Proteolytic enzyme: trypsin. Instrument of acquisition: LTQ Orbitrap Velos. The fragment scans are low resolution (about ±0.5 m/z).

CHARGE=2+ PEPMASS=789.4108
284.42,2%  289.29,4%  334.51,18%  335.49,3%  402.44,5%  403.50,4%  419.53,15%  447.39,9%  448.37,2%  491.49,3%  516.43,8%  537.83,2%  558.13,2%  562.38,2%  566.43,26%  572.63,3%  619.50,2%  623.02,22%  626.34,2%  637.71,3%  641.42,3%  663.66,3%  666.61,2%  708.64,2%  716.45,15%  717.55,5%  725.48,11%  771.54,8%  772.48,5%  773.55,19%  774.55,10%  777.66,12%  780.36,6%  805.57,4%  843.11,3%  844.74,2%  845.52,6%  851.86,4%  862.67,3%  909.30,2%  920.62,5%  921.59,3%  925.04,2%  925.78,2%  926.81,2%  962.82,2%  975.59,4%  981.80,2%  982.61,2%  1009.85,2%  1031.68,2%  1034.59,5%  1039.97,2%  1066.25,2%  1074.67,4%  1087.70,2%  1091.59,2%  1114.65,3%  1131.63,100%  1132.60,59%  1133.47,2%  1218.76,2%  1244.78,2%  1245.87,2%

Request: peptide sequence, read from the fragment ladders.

With a charge of 2+, the precursor at m/z 789.4108 amounts to 1576.807 Da as a neutral molecule.

Take water plus a proton (19.018) as the start and read the y series from the C-terminus:
y? 491.49: +472.47 = unidentified residues
y? 562.38: +70.89 = A
y? 619.50: +57.12 = G
y? 716.45: +96.95 = P
y? 773.55: +57.10 = G
y? 920.62: +147.07 = F
y? 1034.59: +113.97 = N
y? 1131.63: +97.04 = P
y? 1244.78: +113.15 = L/I
MH+ minus the last y ion: 333.03 = maybe F + W, or M(+15.99) + W; order not shown

Starting from a proton (1.007), the b series reads from the N-terminus:
b? 447.39: +446.38 = unidentified residues
b? 805.57: +358.18 = unidentified residues
b? 862.67: +57.10 = G
b? 1087.70: +225.03 = maybe K/Q + P; order not shown
b? 1218.76: +131.06 = M
Interval from the last b ion to the full peptide (MH+ less H2O): 341.04 = unidentified residues

That gives (333.03 Da)LPNFGPGAM(341.04 Da); these steps do not settle the rest. Mass does not tell L from I, so L stands for either.

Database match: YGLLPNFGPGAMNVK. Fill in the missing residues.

The gap of 333.03 is YGL, calculated 333.169.
The gap of 341.04 is NVK, calculated 341.206.
The peptide's calculated mass is 1576.807 Da.

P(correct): 0.99
Interpreted peaks: a4 at 419.53; b4 at 447.39; b4 iso1 at 448.37; y4 at 491.49; a5 at 516.43; y5 at 562.38; y11 2+ at 566.43; y6 at 619.50; y12 2+ at 623.02; b6-NH3 at 641.42; y7 at 716.45; y7 iso1 at 717.55; y8 at 773.55; y8 iso1 at 774.55; b7 at 805.57; b8-NH3 at 845.52; b8 at 862.67; y9 at 920.62; y9 iso1 at 921.59; y10 at 1034.59; b11 at 1087.70; y11-NH3 at 1114.65; y11 at 1131.63; y11 iso1 at 1132.60; b12 at 1218.76; y12 at 1244.78; y12 iso1 at 1245.87